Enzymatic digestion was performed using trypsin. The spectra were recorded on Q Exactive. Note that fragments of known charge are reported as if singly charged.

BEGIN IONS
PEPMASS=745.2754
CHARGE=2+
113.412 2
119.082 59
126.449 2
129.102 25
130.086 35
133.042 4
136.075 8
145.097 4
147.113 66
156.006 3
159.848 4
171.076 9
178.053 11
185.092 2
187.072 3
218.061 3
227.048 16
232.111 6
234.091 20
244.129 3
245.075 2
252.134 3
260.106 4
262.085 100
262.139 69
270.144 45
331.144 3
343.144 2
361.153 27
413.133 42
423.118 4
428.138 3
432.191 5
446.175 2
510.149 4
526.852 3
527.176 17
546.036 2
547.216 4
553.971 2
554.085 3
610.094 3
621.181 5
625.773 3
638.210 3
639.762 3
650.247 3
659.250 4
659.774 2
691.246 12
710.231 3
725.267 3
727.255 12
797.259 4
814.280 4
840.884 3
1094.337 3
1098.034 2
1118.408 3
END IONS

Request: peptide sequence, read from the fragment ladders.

Converting the precursor at m/z 745.2754 (2+) to neutral mass gives 1488.536 Da.

y fragments, read from the C-terminus, starting with one water and one proton (19.018):
y1 147.113: +128.095 = K
y2 262.139: +115.026 = D
y3 413.133: +150.994 = C(+47.98)
y4 527.176: +114.043 = N
y6 727.255: +200.079 = a gap that could be A + E
y7 814.280: +87.025 = S
Remainder from the last y ion to MH+: 675.26 = residues not identified by this step

From the N-terminus, the b series, with one proton (1.007) as its origin:
b2 262.085: +261.078 = a gap that could be C(+57.02) + T, or M(+15.99) + N
b3 361.153: +99.068 = V
b4 432.191: +71.038 = A
b5 547.216: +115.025 = D

Joining the ladders at b 547.216 and y 814.280: 129.05 = E

Putting the steps together: (261.078 Da)VADES(200.079 Da)NC(triox)DK. This is not a full sequence.

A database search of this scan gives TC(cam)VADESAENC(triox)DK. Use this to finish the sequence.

TC(cam) accounts for the 261.078 gap (calc. 261.078).
AE accounts for the 200.079 gap (calc. 200.080).
Calculated mass 1488.534 Da; observed 1488.536 Da.

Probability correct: 85%
Fragment ions:
129.102  y1-18
130.086  y1-17
133.042  Imm-C(cam)
147.113  y1
187.072  AD internal
232.111  C(cam)V-28 internal
234.091  a2
244.129  y2-18
245.075  DE internal
260.106  C(cam)V internal
262.085  b2
262.139  y2
331.144  C(cam)VA internal
343.144  b3-18
361.153  b3
413.133  y3
432.191  b4
510.149  y4-17
527.176  y4
547.216  b5
638.210  y5-18
710.231  y6-17
727.255  y6
797.259  y7-17
814.280  y7